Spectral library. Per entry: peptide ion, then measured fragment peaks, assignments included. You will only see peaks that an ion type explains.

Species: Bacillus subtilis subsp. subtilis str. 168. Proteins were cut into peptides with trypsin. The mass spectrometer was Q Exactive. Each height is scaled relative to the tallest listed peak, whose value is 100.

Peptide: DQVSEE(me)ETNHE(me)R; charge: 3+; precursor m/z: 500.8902
102.056 12 immonium E
159.113 10 int(VS-CO)
169.098 8 int(VS-H2O)
175.119 20 y1
187.108 11 int(VS)
189.087 28 int(SE-CO)
199.071 9 int(SE-H2O)
216.098 10 a2
217.082 26 int(SE)
226.082 14 b2-H2O
227.066 38 b2-NH3
244.093 100 b2
245.114 8 int(EE(me)-CO)
255.098 9 int(EE(me)-H2O)
273.108 8 int(EE(me))
318.177 27 y2
343.161 4 b3
360.139 11 int(SEE(me))
391.184 3 y6-H2O++
391.680 3 y6-NH3++
400.190 3 y6++
455.236 18 y3
462.714 7 y7-H2O++
471.719 10 y7++
527.238 11 y8-H2O++
536.239 5 y8++
569.278 20 y4
571.247 3 y9-NH3++
653.298 4 y5-NH3
670.328 40 y5
782.346 4 y6-NH3
799.371 42 y6
925.404 4 y7-NH3
942.427 42 y7
1071.465 7 y8
1158.502 40 y9
Match confidence: very likely